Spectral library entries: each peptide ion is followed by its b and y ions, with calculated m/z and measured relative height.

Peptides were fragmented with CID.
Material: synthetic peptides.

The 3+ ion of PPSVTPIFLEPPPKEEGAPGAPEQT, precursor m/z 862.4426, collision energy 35
248.124/1 y2
282.145/1 b3
377.167/1 y3
381.213/3 b4
474.219/47 y4
482.261/5 b5
545.257/2 y5
579.314/1 b6
602.278/2 y6
607.288/1 y12++
655.815/2 y13++
692.398/12 b7
699.331/100 y7
704.341/6 y14++
750.927/3 b14++
752.868/82 y15++
770.368/8 y8
815.448/3 b15++
817.389/12 y16++
827.389/10 y9
839.466/12 b8
873.931/1 y17++
879.969/6 b16++
908.480/4 b17++
947.465/4 y18++
952.550/12 b9
956.432/2 y10
1021.036/6 b20++
1052.533/2 y20++
1081.593/100 b10
1103.057/2 y21++
1105.081/1 b22++
1152.592/2 y22++
1178.646/4 b11
1196.108/5 y23++
1213.570/2 y12
1244.634/1 y24++
1275.698/1 b12
1310.622/1 y13
1372.751/1 b13
1407.675/2 y14
1500.846/1 b14
1504.728/2 y15

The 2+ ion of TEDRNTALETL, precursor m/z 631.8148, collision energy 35
231.098/3 b2
233.150/22 y2
346.124/1 b3
359.162/1 b6++
362.192/10 y3
394.680/1 b7++
451.222/3 b8++
459.256/1 y8++
475.276/8 y4
502.226/6 b4
515.744/16 b9++
516.770/2 y9++
546.313/3 y5
566.267/100 b10++
581.291/1 y10++
616.269/4 b5
647.361/1 y6
717.316/5 b6
761.404/1 y7
788.353/20 b7
901.437/45 b8
917.505/1 y8
1030.480/52 b9
1032.532/4 y9
1131.528/3 b10

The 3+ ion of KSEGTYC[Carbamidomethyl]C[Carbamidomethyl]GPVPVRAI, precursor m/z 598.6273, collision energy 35
173.092/1 b3++
180.124/1 y3++
203.139/1 y2
216.134/1 b2
252.127/1 b5++
278.184/14 y5++
333.658/1 b6++
345.177/1 b3
359.240/6 y3
376.245/7 y7++
404.756/5 y8++
413.674/1 b7++
458.309/4 y4
493.689/5 b8++
503.246/5 b5
522.200/9 b9++
555.361/100 y5
564.786/6 y10++
570.726/3 b10++
620.260/23 b11++
646.318/7 y11++
654.430/3 y6
666.309/5 b6
668.787/1 b12++
696.842/1 y12++
718.321/6 b13++
725.352/2 y13++
751.482/20 y7
789.874/1 y14++
796.371/5 b14++
808.504/8 y8
826.340/5 b7
831.890/6 b15++
833.390/2 y15++
968.535/2 y9
986.371/5 b8
1043.392/9 b9
1128.565/1 y10
1140.445/1 b10
1239.513/5 b11
1291.629/1 y11
1435.634/1 b13
1449.698/1 y13

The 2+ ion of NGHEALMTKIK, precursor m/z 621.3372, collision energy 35
255.109/1 b5++
260.197/9 y2
309.131/16 b3
367.236/2 y6++
377.171/4 b7++
388.292/12 y3
427.695/3 b8++
438.173/35 b4
467.276/10 y8++
489.340/16 y4
509.210/16 b5
535.805/100 y9++
548.284/25 b10++
564.316/39 y10++
622.294/1 b6
733.464/19 y6
753.335/16 b7
804.501/57 y7
854.383/16 b8
933.544/38 y8
982.477/17 b9
1070.603/2 y9
1095.562/20 b10
1127.624/2 y10

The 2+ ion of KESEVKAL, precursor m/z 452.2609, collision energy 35
132.102/8 y1
203.139/49 y2
258.145/14 b2
280.176/1 y5++
287.148/1 b5++
323.692/1 y6++
331.234/27 y3
345.177/3 b3
351.195/4 b6++
386.714/63 b7++
388.213/1 y7++
430.302/68 y4
474.219/15 b4
559.345/6 y5
573.288/44 b5
646.377/90 y6
701.383/94 b6
772.420/18 b7
775.420/100 y7

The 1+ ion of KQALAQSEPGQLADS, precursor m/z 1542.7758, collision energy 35
441.282/1 b4
512.319/2 b5
533.257/1 y5
590.278/1 y6
640.378/9 b6
687.331/31 y7
727.410/6 b7
816.373/3 y8
856.452/69 b8
903.405/2 y9
953.505/2 b9
1010.527/5 b10
1031.464/3 y10
1102.501/4 y11
1138.585/19 b11
1215.585/2 y12
1251.669/29 b12
1286.622/3 y13
1322.706/24 b13
1414.681/4 y14
1437.733/100 b14